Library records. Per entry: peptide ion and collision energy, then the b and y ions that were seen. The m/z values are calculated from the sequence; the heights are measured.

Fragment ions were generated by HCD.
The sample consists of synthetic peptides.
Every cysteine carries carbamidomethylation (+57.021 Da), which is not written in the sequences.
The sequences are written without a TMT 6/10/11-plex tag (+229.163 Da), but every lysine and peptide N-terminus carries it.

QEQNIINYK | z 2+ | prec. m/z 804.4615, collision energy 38
358.2288|67 (b1)
376.2757|68 (y1)
487.2714|49 (b2)
539.3391|49 (y2)
615.3300|40 (b3)
653.3820|82 (y3)
729.3729|100 (b4)
766.4661|56 (y4)
842.4570|74 (b5)
879.5501|17 (y5)
955.5410|41 (b6)
993.5930|17 (y6)
1069.5840|24 (b7)
1121.6516|10 (y7)
1232.6472|11 (b8)
1250.6942|16 (y8)

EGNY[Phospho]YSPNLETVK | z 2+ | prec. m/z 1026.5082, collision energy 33
359.2128|47 (b1)
376.2757|100 (y1)
416.2343|11 (b2)
475.3441|23 (y2)
530.2772|17 (b3)
576.3918|49 (y3)
705.4344|19 (y4)
773.3068|19 (b4)
818.5185|9 (y5)
936.3702|24 (b5)
1023.4022|31 (b6)
1029.6141|57 (y7)
1116.6462|22 (y8)
1234.4979|11 (b8)
1279.7096|13 (y9)
1347.5819|9 (b9)
1476.6245|13 (b10)
1522.7391|5 (y10)
1676.7406|7 (b12)
1693.8036|10 (y12)

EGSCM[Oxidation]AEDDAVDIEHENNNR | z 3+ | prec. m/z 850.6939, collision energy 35
175.1190|17 (y1)
289.1619|11 (y2)
323.6488|1 (y5^2)
359.2128|16 (b1)
392.1783|47 (y6^2)
403.2048|11 (y3)
416.2343|10 (b2)
456.6996|8 (y7^2)
503.2663|30 (b3)
513.2416|12 (y8^2)
517.2477|52 (y4)
570.7551|18 (y9^2)
620.2892|10 (y10^2)
646.2903|63 (y5)
655.8078|11 (y11^2)
663.2969|67 (b4)
713.3213|3 (y12^2)
770.8348|2 (y13^2)
783.3492|94 (y6)
810.3323|52 (b5)
835.3561|3 (y14^2)
870.8746|1 (y15^2)
881.3694|36 (b6)
912.3918|76 (y7)
1010.4120|14 (b7)
1025.4760|54 (y8)
1125.4390|12 (b8)
1140.5028|100 (y9)
1239.5713|30 (y10)
1310.6084|15 (y11)
1311.5031|22 (b10)
1410.5714|4 (b11)
1425.6353|11 (y12)
1525.5984|12 (b12)
1540.6622|11 (y13)
1669.7048|3 (y14)
1740.7419|2 (y15)
1767.7251|2 (b14)

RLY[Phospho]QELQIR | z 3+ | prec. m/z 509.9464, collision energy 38
175.1190|82 (y1)
193.6393|32 (b1^2)
250.1813|7 (b2^2)
288.2030|24 (y2)
371.6962|12 (b3^2)
386.2713|4 (b1)
416.2616|35 (y3)
435.7254|21 (b4^2)
500.2467|100 (b5^2)
529.3456|47 (y4)
556.7888|58 (b6^2)
620.8181|50 (b7^2)
658.3882|31 (y5)
742.3851|6 (b3)
786.4468|11 (y6)
999.4862|10 (b5)
1029.4764|5 (y7)
1112.5703|7 (b6)
1142.5605|6 (y8)

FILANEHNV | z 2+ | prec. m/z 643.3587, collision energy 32
232.1292|15 (y2)
369.1881|37 (y3)
377.2386|19 (b1)
490.3227|25 (b2)
498.2307|4 (y4)
527.7978|96 (b7^2)
584.8193|88 (b8^2)
603.4067|33 (b3)
674.4438|34 (b4)
683.3107|3 (y6)
788.4868|40 (b5)
796.3948|2 (y7)
909.4789|2 (y8)
917.5294|100 (b6)
1054.5883|5 (b7)

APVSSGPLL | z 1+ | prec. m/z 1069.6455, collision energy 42
245.1860|4 (y2)
301.2073|100 (b1)
342.2387|7 (y3)
398.2601|30 (b2)
399.2602|2 (y4)
497.3285|18 (b3)
584.3605|17 (b4)
671.3926|7 (b5)
728.4140|7 (b6)